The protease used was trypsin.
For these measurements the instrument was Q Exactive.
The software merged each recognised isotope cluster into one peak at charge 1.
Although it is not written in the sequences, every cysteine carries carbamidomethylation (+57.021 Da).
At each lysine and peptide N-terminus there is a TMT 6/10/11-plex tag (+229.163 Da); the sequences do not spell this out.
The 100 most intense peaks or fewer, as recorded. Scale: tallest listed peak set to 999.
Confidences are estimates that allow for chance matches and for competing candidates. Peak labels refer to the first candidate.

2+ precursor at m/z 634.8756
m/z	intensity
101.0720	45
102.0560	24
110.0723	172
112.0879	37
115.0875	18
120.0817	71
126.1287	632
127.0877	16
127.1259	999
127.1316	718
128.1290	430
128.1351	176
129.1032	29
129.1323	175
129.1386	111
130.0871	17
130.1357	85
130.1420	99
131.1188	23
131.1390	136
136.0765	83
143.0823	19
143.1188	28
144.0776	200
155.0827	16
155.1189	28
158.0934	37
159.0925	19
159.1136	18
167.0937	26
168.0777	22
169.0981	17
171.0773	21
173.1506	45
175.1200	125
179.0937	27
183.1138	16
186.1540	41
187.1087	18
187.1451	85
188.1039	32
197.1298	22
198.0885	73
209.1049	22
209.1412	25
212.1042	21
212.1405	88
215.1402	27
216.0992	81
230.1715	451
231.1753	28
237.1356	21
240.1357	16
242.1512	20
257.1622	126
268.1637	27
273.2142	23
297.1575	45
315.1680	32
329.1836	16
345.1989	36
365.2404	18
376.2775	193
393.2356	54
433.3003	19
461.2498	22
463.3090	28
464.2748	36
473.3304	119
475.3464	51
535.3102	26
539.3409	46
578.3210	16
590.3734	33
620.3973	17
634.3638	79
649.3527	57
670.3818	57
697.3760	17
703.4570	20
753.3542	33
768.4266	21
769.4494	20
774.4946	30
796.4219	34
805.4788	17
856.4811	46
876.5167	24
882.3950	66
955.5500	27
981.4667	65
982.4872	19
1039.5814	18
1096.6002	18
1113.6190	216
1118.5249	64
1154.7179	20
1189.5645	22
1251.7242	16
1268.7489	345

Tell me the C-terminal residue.
Lysine [K].

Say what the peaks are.
376.2775 (y1), 473.3304 (y2), 620.3973 (y3), 805.4788 (y5), 876.5167 (y6), 393.2356 (b1), 464.2748 (b2), 535.3102 (b3), 649.3527 (b4), 796.4219 (b5), 365.2404 (a1), 768.4266 (a5), 1268.7489 (parent), 120.0817 (imm F), 136.0765 (imm Y), 230.1715 (intact tag), 126.1287 (tag reporter), 127.1259 (tag reporter), 127.1316 (tag reporter), 128.1290 (tag reporter), 128.1351 (tag reporter), 129.1323 (tag reporter), 129.1386 (tag reporter), 130.1357 (tag reporter), 130.1420 (tag reporter), 131.1390 (tag reporter), 231.1753 (intact tag isotope)

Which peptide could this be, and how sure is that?
YAANFPK (prob. 99%)